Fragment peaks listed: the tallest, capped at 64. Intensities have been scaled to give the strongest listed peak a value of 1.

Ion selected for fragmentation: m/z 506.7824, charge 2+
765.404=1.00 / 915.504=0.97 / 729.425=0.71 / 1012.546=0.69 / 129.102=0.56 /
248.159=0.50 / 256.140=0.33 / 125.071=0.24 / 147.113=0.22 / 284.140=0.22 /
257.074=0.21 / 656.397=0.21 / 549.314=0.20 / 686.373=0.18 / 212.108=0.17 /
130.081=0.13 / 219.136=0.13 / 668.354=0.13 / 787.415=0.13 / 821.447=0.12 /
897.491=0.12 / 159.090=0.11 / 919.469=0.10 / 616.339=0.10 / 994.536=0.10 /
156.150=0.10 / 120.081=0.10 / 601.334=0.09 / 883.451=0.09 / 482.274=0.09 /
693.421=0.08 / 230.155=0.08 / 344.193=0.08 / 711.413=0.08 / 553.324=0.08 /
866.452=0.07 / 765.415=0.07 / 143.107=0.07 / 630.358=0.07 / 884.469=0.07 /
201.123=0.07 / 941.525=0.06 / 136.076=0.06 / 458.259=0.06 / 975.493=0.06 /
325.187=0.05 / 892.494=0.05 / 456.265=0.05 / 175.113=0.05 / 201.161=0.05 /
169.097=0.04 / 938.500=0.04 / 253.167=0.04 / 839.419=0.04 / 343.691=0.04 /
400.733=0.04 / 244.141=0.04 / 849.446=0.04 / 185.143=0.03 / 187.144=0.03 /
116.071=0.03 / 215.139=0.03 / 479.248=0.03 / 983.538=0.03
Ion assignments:
- 129.102: y1-18
- 147.113: y1
- 159.090: imm(W)
- 248.159: y2
- 284.140: b2
- 458.259: y7^2
- 482.274: internal IRPD
- 553.324: b4
- 616.339: y5
- 711.413: y6-18
- 729.425: y6
- 765.404: b6
- 866.452: b7
- 897.491: y7-18
- 915.504: y7
Peptide candidates:
  PWIRPDTK (prob. 0.98)
Elemental formula: C47H73N13O12
Theoretical neutral mass: 1011.5502 Da
Intensity explained: 50%
Order not shown by the fragments: P5-D6

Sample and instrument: The proteins underwent trypsin digestion.